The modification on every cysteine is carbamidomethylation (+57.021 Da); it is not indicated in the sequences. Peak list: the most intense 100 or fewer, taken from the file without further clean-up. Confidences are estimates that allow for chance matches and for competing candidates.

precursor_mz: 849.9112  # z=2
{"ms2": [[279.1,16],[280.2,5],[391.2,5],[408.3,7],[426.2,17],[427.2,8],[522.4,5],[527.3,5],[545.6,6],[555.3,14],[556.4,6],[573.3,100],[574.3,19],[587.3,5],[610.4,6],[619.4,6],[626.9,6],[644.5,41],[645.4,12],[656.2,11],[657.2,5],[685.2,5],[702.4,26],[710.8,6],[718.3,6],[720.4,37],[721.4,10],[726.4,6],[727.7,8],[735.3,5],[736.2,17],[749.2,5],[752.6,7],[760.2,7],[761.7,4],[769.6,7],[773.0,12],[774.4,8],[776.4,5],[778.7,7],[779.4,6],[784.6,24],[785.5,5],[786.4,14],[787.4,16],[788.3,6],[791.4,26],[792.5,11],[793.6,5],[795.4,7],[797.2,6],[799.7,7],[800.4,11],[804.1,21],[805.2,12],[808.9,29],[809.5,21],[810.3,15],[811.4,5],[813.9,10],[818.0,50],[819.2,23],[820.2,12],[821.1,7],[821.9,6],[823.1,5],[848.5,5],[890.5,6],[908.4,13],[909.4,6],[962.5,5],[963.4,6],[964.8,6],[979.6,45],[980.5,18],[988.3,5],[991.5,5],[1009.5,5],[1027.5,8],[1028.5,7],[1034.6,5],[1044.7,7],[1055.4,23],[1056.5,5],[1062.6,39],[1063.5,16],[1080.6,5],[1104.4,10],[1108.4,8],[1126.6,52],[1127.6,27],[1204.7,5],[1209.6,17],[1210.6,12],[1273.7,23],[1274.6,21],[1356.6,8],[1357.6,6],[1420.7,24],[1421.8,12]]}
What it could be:
#1 (fo)-LHFFM(ox)MGFAPLTSR, 0.85
Modifications: formylation on the N-terminus and oxidation on M5 | Monoisotopic mass: 1697.8058 Da | Explained intensity: 47% | Bond coverage: 7 of 13 | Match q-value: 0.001 | Precursor neutral mass: 1697.808 Da
Matched peaks: 644.5: y6 | 791.4: y7 | 979.6: y9 | 1126.6: y10 | 1273.7: y11 | 1420.7: y12 | 779.4: y13++ | 279.1: b2 | 426.2: b3 | 720.4: b5 | 908.4: b7 | 1055.4: b8 | 774.4: y7-NH3 | 962.5: y9-NH3 | 408.3: b3-H2O | 555.3: b4-H2O | 702.4: b5-H2O | 890.5: b7-H2O | 1027.5: a8 | 573.3: y5 or b4 | 645.4: y6 isotope | 721.4: b5 isotope | 792.5: y7 isotope | 909.4: b7 isotope | 980.5: y9 isotope | 1056.5: b8 isotope | 1127.6: y10 isotope | 1274.6: y11 isotope | 1421.8: y12 isotope

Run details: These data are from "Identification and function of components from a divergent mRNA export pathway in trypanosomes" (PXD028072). The sample originates from Trypanosoma cruzi Dm28c. Affinity-purified proteins were run into 4–12% NuPAGE gel, silver-stained, excised and digested in-gel with trypsin; peptides were analysed by nano LC-MS/MS on C18 with an Orbitrap (data-dependent CID). Sample conditions: strain: Dm28c; treatment: pull-down bait TcSub2. Proteins were subjected to digestion with trypsin. These spectra were measured on LTQ Orbitrap XL ETD. Fragment tolerance: 0.5 m/z.